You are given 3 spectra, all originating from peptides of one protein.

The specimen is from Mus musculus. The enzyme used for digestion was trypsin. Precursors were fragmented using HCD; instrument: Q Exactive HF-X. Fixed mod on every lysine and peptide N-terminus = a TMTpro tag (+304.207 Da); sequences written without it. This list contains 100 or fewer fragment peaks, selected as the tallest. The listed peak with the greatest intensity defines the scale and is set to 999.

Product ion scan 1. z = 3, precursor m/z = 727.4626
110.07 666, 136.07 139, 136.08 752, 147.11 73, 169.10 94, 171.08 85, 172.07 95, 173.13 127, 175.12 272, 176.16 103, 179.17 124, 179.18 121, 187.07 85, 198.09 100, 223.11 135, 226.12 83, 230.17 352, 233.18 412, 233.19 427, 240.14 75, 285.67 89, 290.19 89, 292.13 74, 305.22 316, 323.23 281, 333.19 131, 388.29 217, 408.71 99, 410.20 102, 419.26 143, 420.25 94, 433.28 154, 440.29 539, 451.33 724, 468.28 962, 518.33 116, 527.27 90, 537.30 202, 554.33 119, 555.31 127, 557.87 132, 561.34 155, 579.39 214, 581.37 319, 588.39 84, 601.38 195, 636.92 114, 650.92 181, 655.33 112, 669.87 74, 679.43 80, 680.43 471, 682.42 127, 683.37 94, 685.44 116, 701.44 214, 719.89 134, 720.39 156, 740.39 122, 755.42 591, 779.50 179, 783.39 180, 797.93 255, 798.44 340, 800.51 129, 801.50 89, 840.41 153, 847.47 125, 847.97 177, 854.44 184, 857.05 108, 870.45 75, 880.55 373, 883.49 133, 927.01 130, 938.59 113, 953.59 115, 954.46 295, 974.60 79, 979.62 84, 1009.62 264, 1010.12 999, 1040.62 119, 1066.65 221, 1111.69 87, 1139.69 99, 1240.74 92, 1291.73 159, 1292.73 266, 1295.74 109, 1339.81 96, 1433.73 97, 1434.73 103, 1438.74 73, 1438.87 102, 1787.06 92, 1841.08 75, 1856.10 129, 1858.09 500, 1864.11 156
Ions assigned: 451.33 y1, 579.39 y2, 680.43 y3, 779.50 y4, 880.55 y5, 979.62 y6, 1066.65 y7, 800.51 y9++, 857.05 y10++, 468.28 b1, 581.37 b2, 682.42 b3, 557.87 b4++, 601.38 b5++, 650.92 b6++, 701.44 b7++, 801.50 b9++, 440.29 a1, 136.08 Imm-Y, 305.22 tag ion
Best match: YITKSVTVTQK
Estimated confidence: 0.99

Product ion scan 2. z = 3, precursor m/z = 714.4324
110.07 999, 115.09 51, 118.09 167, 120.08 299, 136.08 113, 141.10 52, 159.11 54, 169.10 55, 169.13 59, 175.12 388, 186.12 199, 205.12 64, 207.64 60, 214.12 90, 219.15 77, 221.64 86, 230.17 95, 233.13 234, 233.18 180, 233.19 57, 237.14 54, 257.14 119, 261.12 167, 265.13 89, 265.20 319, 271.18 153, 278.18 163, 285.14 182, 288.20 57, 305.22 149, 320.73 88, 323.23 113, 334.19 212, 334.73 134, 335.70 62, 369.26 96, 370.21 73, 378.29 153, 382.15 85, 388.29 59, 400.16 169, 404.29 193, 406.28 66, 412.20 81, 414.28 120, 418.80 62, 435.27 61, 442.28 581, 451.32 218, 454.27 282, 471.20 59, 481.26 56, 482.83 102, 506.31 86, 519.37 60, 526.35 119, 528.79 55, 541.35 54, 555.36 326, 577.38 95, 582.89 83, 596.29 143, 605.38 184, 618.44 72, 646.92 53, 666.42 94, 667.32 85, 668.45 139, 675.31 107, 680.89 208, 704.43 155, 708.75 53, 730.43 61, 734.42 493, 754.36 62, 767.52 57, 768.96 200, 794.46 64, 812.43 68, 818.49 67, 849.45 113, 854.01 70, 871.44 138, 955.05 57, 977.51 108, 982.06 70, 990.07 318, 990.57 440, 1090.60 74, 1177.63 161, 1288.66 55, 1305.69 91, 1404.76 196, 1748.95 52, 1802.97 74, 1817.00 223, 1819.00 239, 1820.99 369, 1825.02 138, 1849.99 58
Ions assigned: 175.12 y1, 288.20 y2, 435.27 y3, 506.31 y4, 605.38 y5, 734.42 y6, 849.45 y7, 977.51 y8, 1090.60 y9, 1177.63 y10, 1305.69 y11, 1404.76 y12, 369.26 b1++, 418.80 b2++, 482.83 b3++, 526.35 b4++, 582.89 b5++, 646.92 b6++, 704.43 b7++, 768.96 b8++, 818.49 b9++, 854.01 b10++, 271.18 y2-NH3, 1288.66 y11-NH3, 708.75 prec-NH3+++, 120.08 Imm-F, 305.22 tag ion
Best match: KVQSLQDEVAFLR
Estimated confidence: 0.99

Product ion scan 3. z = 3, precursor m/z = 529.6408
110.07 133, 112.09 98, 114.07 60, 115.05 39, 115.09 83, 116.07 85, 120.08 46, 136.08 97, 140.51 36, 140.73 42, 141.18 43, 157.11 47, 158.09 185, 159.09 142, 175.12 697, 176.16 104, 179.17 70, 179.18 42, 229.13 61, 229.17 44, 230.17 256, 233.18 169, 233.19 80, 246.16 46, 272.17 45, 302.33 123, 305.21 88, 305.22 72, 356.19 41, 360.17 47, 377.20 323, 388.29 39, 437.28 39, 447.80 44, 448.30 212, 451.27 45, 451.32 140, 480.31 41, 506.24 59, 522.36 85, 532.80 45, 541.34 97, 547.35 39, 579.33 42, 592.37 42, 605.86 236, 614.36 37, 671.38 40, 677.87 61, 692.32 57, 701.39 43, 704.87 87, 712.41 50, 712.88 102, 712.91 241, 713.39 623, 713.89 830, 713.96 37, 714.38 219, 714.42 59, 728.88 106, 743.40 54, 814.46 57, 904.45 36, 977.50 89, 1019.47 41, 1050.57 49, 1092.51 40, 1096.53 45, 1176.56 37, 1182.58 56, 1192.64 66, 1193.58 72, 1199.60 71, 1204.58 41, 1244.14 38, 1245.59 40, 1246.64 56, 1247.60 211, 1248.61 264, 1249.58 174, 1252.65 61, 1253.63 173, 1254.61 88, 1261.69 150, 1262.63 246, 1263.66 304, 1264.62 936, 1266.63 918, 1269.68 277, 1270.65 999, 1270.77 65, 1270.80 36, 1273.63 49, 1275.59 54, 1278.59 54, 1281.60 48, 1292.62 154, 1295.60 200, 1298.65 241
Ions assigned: 175.12 y1, 246.16 y2, 377.20 y3, 506.24 y4, 692.32 y5, 448.30 b3++, 541.34 b4++, 605.86 b5++, 671.38 b6++, 157.11 y1-H2O, 158.09 y1-NH3, 229.13 y2-NH3, 360.17 y3-NH3, 112.09 Imm-R-NH3, 159.09 Imm-W, 305.21 tag ion
Best match: GTKWEMAR
Estimated confidence: 0.98

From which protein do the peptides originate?
Neurofilament medium polypeptide (Nefm, P08553).

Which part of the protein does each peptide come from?
KVQSLQDEVAFLR (221-233), GTKWEMAR (370-377), YITKSVTVTQK (804-814).

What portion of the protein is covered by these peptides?
Of the 848 residues in the protein, the peptides cover 32, or 4%.